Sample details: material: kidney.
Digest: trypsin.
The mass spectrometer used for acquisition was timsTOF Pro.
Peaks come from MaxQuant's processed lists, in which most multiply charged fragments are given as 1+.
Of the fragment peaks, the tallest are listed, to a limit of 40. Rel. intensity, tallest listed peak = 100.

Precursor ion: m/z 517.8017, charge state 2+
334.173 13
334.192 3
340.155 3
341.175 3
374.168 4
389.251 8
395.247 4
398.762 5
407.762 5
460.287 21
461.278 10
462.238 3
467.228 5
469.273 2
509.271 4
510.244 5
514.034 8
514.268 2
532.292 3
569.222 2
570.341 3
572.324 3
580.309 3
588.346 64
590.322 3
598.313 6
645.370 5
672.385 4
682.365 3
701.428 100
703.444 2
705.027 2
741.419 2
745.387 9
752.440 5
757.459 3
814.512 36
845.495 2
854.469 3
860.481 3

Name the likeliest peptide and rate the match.
GYILQAK(hib)R
Estimated probability: 90%

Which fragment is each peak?
y2 389.251
y3 460.287
y4 588.346
y5 701.428
y6 814.512
y6++ 407.762
b3 334.173
b7 860.481

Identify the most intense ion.
The ion y5 gives the peak at m/z 701.428; it corresponds to the last 5 residues (LQAKR), charge 1+.

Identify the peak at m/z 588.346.
The ion at m/z 588.346 is y4, corresponding to the last 4 residues (QAKR), charge 1+.

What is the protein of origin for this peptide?
Glutamate--cysteine ligase regulatory subunit (Gclm, O09172), residues 264 to 271.

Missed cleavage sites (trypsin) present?
Missed sites: 0.